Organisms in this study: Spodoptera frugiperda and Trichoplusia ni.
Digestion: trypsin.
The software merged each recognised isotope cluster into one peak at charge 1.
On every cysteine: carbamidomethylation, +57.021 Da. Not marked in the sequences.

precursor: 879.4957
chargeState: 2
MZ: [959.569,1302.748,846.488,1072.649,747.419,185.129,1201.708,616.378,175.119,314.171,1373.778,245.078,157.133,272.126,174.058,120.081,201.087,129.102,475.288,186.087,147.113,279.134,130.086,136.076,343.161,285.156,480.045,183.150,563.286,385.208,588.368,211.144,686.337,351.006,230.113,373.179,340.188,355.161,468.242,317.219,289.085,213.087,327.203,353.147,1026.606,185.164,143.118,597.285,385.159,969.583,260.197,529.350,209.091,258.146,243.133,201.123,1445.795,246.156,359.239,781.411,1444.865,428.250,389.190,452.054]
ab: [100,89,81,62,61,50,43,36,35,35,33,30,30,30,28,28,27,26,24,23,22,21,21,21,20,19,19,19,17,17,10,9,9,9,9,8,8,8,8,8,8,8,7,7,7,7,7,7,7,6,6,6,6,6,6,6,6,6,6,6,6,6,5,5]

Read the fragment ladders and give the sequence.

Neutral precursor mass: 1756.977 Da, from m/z 879.4957 at charge 2+.

y series, C-terminal residue first, counted from water plus a proton (19.018):
y1 175.119: +156.101 = R
y2 246.156: +71.037 = A
y3 359.239: +113.083 = L/I
y5 529.350: +170.111 = a gap that could be A + V, or G + L/I
y6 616.378: +87.028 = S
y7 747.419: +131.041 = M
y8 846.488: +99.069 = V
y9 959.569: +113.081 = L/I
y10 1072.649: +113.080 = L/I
y11 1201.708: +129.059 = E
y12 1302.748: +101.040 = T
y13 1373.778: +71.030 = A
Last y -> MH+ (whole peptide): 384.21 = a gap that this step does not resolve

b-ion ladder, read starting at the N-terminus, from a single proton (1.007):
b2 185.129: +184.122 = a gap that could be A + L/I
b3 314.171: +129.042 = E
b4 385.208: +71.037 = A
b? 686.337: +301.129 = a gap that this step does not resolve

Together the steps give {184.122}EAATELLVMS{170.111}LAR, with each open stretch written as its mass. L stands for leucine or isoleucine, which have the same mass.

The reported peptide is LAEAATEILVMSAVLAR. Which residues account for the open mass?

Gap 184.122 -> LA (184.121)
Gap 170.111 -> AV (170.106)
The whole peptide comes to 1756.976 Da, against 1756.977 measured.

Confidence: secure, 99%
Peak assignments:
ion	m/z
a2	157.13
y1	175.12
b2	185.13
internal-AE	201.09
internal-EI	243.13
y2	246.16
internal-SAV	258.15
internal-AEA	272.13
b3	314.17
internal-AEAA	343.16
y3	359.24
b4	385.21
y5	529.35
y6	616.38
b7	686.34
y7	747.42
b8-H2O	781.41
y8	846.49
y9	959.57
y10	1072.65
y11	1201.71
y12	1302.75
y13	1373.78